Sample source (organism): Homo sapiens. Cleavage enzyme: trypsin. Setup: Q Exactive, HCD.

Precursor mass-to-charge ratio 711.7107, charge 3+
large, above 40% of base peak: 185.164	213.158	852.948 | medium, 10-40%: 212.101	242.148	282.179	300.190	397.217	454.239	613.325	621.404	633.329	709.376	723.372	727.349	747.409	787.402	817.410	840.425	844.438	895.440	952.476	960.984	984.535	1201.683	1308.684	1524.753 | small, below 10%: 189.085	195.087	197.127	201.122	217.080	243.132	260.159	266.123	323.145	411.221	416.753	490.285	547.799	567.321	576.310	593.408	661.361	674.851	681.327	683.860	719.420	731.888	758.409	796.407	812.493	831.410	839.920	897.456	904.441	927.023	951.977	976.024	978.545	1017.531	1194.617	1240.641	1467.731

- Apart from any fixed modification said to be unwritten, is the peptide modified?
  Yes, the peptide is modified: carbamidomethylation on C14.

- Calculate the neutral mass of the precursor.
  2132.110 Da = 3 × (m/z − 1.00728).

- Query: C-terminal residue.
  Leucine or isoleucine, written L/I.

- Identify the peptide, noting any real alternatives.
  VLSEPNPRPVFGIC(cam)LGHQL
Match confidence: 99%
Next best: none close

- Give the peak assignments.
  185.164 -> a2, 189.085 -> int(SE-CO), 195.087 -> int(GH), 197.127 -> int(PV), 201.122 -> int(LS), 212.101 -> int(PN), 213.158 -> b2, 217.080 -> int(SE), 242.148 -> y2-H2O, 243.132 -> y2-NH3, 260.159 -> y2, 266.123 -> int(HQ), 282.179 -> b3-H2O, 300.190 -> b3, 323.145 -> int(GHQ), 397.217 -> y3, 411.221 -> b4-H2O, 454.239 -> y4, 567.321 -> y5, 727.349 -> y6, 844.438 -> y15-NH3^2, 852.948 -> y15^2, 897.456 -> y8, 951.977 -> y17-H2O^2, 952.476 -> y17-NH3^2, 960.984 -> y17^2, 1017.531 -> y18^2, 1240.641 -> y11

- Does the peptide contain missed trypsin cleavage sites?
  No, none.